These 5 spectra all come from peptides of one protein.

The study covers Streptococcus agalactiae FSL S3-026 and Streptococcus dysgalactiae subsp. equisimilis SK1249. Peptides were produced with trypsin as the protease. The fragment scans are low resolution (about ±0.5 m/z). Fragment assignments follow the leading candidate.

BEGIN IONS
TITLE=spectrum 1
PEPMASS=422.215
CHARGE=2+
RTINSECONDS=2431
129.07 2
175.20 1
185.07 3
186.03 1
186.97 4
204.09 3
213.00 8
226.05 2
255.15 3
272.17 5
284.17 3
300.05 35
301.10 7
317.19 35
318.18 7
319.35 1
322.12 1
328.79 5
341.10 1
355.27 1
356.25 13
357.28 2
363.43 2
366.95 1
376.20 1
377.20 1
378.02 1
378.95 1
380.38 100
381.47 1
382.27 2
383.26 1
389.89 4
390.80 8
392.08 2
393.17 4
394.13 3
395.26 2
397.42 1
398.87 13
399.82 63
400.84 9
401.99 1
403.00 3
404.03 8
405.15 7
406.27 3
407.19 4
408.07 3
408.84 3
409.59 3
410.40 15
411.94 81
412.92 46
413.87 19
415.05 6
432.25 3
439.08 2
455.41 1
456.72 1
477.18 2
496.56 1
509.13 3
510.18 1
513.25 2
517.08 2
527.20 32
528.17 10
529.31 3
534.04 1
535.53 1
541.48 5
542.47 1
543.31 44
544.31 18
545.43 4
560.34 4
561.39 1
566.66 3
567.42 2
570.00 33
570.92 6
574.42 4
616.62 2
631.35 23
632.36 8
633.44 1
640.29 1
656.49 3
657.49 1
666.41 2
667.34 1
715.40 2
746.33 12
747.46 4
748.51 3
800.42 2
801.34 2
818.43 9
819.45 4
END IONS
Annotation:
129.07  y1-18
185.07  a2
204.09  y2
213.00  b2
284.17  b3
317.19  y3
432.25  y4
509.13  b5-18
527.20  b5
528.17  b5 isotope
560.34  y5
561.39  y5 isotope
631.35  y6
632.36  y6 isotope
746.33  y7
747.46  y7 isotope
Top hit: PDAQDLGK
Match probability: 0.99
Other contenders: n/a

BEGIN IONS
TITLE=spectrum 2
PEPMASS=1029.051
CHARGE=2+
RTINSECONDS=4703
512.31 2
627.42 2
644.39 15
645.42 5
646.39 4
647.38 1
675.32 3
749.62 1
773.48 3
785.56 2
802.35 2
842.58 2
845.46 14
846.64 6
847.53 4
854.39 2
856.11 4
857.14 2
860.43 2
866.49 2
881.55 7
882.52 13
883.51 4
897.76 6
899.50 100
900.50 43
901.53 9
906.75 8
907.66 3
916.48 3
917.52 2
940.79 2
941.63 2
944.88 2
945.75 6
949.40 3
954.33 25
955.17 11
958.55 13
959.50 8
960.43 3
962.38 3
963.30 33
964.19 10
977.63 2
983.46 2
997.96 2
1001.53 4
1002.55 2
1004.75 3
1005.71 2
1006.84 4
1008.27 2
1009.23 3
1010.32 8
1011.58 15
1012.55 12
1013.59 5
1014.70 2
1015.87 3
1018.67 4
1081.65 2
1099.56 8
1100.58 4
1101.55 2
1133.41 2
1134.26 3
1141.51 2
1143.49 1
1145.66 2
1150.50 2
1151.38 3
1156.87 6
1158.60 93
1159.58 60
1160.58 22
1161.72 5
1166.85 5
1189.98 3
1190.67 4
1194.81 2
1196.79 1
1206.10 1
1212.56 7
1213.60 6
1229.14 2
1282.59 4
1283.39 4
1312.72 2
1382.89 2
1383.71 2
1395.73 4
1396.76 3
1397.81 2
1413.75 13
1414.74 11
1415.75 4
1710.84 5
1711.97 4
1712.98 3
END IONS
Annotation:
627.42  y6-17
644.39  y6
645.42  y6 isotope
675.32  b5
845.46  b7
846.64  b7 isotope
881.55  y9-18
882.52  y9-17
883.51  y9-17 isotope
899.50  y9
900.50  y9 isotope
906.75  b17^2
958.55  b8
959.50  b8 isotope
963.30  b18^2
1011.58  b9-18
1099.56  y11
1100.58  y11 isotope
1158.60  b10
1159.58  b10 isotope
1312.72  b12
1382.89  y14
1383.71  y14 isotope
1395.73  b13-18
1413.75  b13
1414.74  b13 isotope
1710.84  b16
1711.97  b16 isotope
Top hit: YHNLFGLLAEPGTPSITLN
Match probability: 0.90
Other contenders: n/a

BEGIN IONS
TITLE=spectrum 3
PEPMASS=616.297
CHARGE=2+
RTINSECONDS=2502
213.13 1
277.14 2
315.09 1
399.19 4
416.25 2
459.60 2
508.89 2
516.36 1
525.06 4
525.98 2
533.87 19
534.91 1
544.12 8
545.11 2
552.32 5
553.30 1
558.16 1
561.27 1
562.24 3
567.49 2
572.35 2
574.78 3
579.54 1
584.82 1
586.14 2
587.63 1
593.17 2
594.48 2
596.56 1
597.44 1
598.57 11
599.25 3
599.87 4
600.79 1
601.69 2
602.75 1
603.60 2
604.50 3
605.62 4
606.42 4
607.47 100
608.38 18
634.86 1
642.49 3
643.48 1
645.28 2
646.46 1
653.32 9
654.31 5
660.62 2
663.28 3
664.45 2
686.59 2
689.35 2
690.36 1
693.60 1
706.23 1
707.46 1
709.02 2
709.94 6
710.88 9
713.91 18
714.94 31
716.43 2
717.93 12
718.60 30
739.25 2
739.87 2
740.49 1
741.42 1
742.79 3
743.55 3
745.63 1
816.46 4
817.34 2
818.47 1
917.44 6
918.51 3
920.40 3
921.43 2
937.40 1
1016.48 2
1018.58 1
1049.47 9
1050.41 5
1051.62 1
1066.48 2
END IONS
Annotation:
399.19  b4-17
508.89  y8^2
533.87  b9^2
552.32  y4
553.30  y4 isotope
562.24  b5-17
607.47  precursor-18^2
653.32  y5
654.31  y5 isotope
663.28  b6-17
816.46  y6
817.34  y6 isotope
917.44  y7
918.51  y7 isotope
920.40  b8-17
921.43  b8-17 isotope
1016.48  y8
1049.47  b9-17
1050.41  b9-17 isotope
Top hit: QSVTYTKEEF
Match probability: 0.98
Other contenders: n/a

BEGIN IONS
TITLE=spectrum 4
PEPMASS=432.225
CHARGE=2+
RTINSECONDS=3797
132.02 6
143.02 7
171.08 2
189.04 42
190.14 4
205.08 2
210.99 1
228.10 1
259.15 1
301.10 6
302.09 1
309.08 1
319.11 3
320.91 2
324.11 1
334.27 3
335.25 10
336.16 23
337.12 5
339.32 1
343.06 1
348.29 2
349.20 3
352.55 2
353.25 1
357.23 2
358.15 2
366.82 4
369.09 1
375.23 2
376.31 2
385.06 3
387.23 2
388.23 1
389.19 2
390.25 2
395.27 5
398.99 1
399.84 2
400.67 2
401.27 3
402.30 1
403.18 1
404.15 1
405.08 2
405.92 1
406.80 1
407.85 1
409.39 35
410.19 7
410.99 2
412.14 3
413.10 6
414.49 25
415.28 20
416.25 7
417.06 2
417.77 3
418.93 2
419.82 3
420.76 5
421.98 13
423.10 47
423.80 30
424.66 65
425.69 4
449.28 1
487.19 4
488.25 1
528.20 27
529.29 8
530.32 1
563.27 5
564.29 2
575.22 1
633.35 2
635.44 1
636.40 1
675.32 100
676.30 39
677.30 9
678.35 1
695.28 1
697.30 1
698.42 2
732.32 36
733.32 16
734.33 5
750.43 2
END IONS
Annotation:
132.02  y1
189.04  y2
301.10  b2
336.16  y3
387.23  a3
423.10  precursor-18^2
528.20  b4
529.29  b4 isotope
563.27  y5
564.29  y5 isotope
675.32  b5
676.30  b5 isotope
732.32  b6
733.32  b6 isotope
Top hit: YHNLFGL
Match probability: 0.95
Other contenders: n/a

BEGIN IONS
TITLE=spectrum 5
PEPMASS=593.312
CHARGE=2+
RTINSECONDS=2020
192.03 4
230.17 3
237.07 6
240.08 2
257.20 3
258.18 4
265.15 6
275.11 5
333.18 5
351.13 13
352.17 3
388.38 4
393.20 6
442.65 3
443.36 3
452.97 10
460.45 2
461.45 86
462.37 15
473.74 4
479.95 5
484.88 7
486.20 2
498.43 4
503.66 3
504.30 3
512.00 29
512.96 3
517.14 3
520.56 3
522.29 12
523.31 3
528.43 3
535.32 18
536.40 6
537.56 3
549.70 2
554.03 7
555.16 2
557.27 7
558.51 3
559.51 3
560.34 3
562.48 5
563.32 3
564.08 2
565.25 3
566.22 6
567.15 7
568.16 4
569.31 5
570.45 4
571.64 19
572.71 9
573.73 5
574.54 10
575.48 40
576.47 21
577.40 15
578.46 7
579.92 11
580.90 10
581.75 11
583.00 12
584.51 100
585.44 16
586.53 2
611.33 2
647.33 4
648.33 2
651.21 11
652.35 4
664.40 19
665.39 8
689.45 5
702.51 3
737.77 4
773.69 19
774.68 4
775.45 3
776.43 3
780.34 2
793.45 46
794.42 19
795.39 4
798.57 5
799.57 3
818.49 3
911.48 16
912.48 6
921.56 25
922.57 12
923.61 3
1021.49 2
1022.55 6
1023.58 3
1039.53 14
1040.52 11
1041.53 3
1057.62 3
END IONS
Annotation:
237.07  a2
257.20  y2-18
258.18  y2-17
265.15  b2
275.11  y2
393.20  b3
461.45  y7^2
504.30  b4-18
512.00  y8^2
522.29  b4
523.31  b4 isotope
535.32  y4
536.40  y4 isotope
584.51  precursor-18^2
647.33  y5-17
648.33  y5-17 isotope
651.21  b5
652.35  b5 isotope
664.40  y5
665.39  y5 isotope
780.34  b6-18
793.45  y6
794.42  y6 isotope
911.48  b7
912.48  b7 isotope
921.56  y7
922.57  y7 isotope
1021.49  b8-18
1039.53  b8
1040.52  b8 isotope
Top hit: YTKEEFIQK
Match probability: 0.99
Other contenders: n/a

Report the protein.
Glucosaminidase domain-containing protein (lytG, R4Z8D7, Streptococcus agalactiae).

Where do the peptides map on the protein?
QSVTYTKEEF (38-47), YTKEEFIQK (42-50), PDAQDLGK (53-60), YHNLFGL (88-94), YHNLFGLLAEPGTPSITLN (88-106).

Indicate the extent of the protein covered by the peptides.
In residues: 40 of 191, or 21%.